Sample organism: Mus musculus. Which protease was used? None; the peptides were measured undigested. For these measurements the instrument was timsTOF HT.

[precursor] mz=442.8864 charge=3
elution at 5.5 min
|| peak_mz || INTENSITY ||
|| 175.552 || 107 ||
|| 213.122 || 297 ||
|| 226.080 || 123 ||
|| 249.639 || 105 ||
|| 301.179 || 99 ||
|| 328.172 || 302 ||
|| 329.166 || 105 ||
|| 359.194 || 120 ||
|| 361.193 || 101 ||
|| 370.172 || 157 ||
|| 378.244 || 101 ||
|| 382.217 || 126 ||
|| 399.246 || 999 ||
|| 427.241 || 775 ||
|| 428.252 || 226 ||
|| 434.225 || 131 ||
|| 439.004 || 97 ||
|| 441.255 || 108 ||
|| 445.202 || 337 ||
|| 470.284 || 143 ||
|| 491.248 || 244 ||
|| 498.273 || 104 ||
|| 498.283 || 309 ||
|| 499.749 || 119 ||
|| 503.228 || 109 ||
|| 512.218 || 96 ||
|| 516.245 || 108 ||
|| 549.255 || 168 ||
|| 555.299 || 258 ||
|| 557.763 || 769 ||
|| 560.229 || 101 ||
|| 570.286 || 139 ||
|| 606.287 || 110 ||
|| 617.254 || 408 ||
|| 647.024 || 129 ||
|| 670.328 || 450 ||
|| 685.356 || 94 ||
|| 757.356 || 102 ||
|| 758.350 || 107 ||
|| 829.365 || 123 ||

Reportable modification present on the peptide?
No modifications to list.

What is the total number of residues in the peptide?
It has 13 residues.

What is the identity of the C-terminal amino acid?
That is proline (P).

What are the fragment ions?
213.122 y_2; 249.639 b_5(2+); 328.172 b_3; 329.166 y_6(2+); 370.172 b_8-H2O(2+); 399.246 a_4; 427.241 b_4; 434.225 b_9-H2O(2+); 445.202 internal DSKN; 470.284 a_5; 491.248 b_10-H2O(2+); 498.283 b_5; 549.255 b_11-NH3(2+); 555.299 b_6; 557.763 b_11(2+); 570.286 y_5; 606.287 b_12(2+); 670.328 b_7; 757.356 b_8; 829.365 y_8

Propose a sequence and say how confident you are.
RGNVAGDSKNDPP [confident, 99%]

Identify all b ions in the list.
b3, b4, b5, b6, b7, b8, b11 and b12.

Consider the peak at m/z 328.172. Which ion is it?
The peak at m/z 328.172 is the ion b_3, which here means the first 3 residues (RGN), charge 1+.

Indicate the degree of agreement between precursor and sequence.
Theoretical m/z = 442.8847, thus error = +3.7 ppm.

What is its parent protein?
Elongation factor 1-alpha 1 (Eef1a1, P10126), residues 322 to 334.